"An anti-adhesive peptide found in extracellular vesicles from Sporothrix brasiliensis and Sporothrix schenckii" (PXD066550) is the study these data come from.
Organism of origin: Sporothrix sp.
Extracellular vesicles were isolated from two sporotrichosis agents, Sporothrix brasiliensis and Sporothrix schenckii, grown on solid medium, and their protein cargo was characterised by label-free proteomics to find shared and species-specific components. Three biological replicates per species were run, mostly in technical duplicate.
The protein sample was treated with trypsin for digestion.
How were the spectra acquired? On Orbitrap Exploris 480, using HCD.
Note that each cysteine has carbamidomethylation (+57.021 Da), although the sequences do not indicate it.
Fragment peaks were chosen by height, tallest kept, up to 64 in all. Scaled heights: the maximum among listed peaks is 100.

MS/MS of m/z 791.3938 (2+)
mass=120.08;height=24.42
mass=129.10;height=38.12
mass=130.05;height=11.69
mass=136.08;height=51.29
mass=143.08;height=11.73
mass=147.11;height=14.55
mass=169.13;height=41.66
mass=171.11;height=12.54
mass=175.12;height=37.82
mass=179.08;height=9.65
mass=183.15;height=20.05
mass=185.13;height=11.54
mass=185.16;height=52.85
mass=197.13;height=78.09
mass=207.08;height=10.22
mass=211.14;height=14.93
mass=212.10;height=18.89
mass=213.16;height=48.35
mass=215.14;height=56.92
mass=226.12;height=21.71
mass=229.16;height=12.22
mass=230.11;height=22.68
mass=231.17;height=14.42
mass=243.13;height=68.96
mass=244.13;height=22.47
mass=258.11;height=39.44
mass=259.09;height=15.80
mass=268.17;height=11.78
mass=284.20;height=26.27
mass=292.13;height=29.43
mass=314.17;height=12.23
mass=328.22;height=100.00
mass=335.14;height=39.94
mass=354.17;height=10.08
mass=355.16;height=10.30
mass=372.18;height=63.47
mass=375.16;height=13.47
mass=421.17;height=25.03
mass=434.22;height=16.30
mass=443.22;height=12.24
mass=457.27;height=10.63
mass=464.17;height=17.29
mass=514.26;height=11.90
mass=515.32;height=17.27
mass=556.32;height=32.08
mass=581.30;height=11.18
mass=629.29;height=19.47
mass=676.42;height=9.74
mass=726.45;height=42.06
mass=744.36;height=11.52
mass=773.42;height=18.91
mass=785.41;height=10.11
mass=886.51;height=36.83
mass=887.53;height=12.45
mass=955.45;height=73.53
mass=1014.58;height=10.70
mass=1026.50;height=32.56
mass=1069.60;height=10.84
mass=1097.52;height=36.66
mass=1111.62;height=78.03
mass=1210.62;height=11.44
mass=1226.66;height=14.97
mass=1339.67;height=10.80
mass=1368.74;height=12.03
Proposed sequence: IEEIAAPNYFTADK
ID confidence: 99%
Modified residues: none | Chemical formula: C72H108N16O24 | Mass error: +0.5 ppm | Share of listed intensity explained: 34% | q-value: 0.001
Ion assignments: y1 (147.11); y4 (434.22); y5 (581.30); y6 (744.36); y8 (955.45); y9 (1026.50); y10 (1097.52); y11 (1210.62); y12 (1339.67); b2 (243.13); b3 (372.18); y1-H2O (129.10); y2-H2O (244.13); b3-H2O (354.17); a2 (215.14); internal EIA (314.17); internal EEIA (443.22); immonium F (120.08); immonium Y (136.08)